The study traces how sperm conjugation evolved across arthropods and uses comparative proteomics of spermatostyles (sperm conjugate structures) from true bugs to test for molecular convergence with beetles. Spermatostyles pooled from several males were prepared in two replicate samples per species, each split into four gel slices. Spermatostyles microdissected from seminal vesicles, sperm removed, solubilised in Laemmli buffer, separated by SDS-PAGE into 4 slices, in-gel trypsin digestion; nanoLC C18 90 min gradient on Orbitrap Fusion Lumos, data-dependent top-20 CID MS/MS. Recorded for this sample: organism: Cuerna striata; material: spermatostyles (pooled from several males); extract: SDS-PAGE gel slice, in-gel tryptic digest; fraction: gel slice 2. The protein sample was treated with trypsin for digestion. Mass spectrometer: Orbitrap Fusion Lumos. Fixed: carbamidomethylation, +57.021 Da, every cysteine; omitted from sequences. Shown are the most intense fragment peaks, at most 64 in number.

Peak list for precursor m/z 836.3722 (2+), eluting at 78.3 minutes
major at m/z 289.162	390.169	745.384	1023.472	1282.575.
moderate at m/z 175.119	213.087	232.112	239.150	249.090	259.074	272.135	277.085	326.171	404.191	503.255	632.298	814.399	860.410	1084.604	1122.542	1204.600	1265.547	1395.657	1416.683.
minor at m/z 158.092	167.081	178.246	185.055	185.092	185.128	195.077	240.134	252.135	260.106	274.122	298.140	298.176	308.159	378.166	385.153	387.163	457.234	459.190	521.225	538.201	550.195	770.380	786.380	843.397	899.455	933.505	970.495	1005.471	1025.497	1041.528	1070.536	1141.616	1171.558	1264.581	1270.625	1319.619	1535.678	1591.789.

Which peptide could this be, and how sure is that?
M(ox)EICVYDLEVDNR
Confidence in the match: secure, 99%
Other candidates: -

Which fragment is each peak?
y1 175.119, y2 289.162, y3 404.191, y4 503.255, y5 632.298, y6 745.384, y7 860.410, y8 1023.472, y9 1122.542, y10 1282.575, y11 1395.657, b2 277.085, b3 390.169, b4 550.195, y1-NH3 158.092, y2-NH3 272.135, y3-NH3 387.163, y8-H2O 1005.471, y10-NH3 1265.547, b2-CH4SO 213.087, b2-H2O 259.074, b3-CH4SO 326.171, a2 249.090, int. CV-CO 232.112, int. CV 260.106, int. IC 274.122, int. VYD 378.166, int. YDLE 521.225, int. CVYD 538.201

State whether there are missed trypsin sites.
None were missed.